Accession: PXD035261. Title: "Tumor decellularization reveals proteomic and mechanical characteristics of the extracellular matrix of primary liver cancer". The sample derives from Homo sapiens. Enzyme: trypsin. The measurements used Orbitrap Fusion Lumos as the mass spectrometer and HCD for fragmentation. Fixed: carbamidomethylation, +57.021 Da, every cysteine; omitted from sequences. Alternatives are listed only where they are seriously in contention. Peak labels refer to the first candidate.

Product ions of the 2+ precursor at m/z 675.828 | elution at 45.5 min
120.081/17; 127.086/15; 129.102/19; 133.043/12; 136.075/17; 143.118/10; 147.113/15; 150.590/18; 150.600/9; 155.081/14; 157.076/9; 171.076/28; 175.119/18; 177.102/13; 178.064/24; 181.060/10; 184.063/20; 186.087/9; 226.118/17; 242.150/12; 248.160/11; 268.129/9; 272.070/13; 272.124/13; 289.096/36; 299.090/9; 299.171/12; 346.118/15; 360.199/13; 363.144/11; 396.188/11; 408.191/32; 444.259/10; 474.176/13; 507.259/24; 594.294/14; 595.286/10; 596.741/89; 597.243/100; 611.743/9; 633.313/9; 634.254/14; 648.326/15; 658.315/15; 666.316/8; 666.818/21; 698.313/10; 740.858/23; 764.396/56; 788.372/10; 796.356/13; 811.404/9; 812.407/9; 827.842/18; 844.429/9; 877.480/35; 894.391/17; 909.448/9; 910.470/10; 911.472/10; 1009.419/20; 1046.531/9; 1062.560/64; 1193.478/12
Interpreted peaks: y10 1062.560, y7 764.396, b2 289.096, y8 877.480, y3 408.191, y4 507.259, p-18^2 666.818, y1-18 129.102, b3 346.118, y1 147.113, b2-17 272.070, b4 474.176, a1 133.043, GQL internal 299.171, y2 248.160
Best match: CQGQLSGIVCTK
ID confidence: 0.99
Competing matches: none
Modifications: only the fixed ones
Backbone bonds with an ion: 8 of 11
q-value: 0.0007
Source protein: Fibrillin-1 (FBN1, P35555)
Residues: 195-206
Neutral mass: 1349.641 Da
Stretches of unproven order: C1-Q2, S6-I8